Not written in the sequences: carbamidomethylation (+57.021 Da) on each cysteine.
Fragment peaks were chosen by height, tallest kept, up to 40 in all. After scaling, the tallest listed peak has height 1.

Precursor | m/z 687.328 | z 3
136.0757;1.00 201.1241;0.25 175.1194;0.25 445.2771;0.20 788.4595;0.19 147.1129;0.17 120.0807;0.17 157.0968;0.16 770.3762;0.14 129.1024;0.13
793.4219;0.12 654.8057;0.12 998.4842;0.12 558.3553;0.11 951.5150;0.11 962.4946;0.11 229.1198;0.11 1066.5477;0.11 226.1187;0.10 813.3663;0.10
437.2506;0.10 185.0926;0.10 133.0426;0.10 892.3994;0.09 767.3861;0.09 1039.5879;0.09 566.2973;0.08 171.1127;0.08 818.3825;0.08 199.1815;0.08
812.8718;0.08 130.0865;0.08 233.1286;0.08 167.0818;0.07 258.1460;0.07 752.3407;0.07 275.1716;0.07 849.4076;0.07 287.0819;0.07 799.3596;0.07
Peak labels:
147.1129	y1
275.1716	y2
445.2771	y4
558.3553	y5
951.5150	y8
1066.5477	y9
129.1024	y1-H2O
130.0865	y1-NH3
258.1460	y2-NH3
287.0819	b3-H2O
171.1127	int. GL
201.1241	int. LD-CO
229.1198	int. LD
133.0426	Imm-C(cam)
136.0757	Imm-Y
Plausible peptides:
* GSCGLEYNLDYTELGLQK, 90%
Monoisotopic mass: 2058.9568 Da | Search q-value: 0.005 | Source protein: Store-operated calcium entry-associated regulatory factor (SARAF, Q96BY9) | Residues: 128-145 | Protein's organism: Homo sapiens | Neutral mass: 2058.962 Da

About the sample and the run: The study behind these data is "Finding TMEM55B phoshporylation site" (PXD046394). This sample is of Homo sapiens origin. The sample: strain: U2OS; material: cells; genotype: TMEM55B wild type-GFP expression (adenovirus); extract: GFP pull-down, gel band, chymotrypsin digest. Spectra were acquired by HCD fragmentation; the instrument was Orbitrap Fusion Lumos.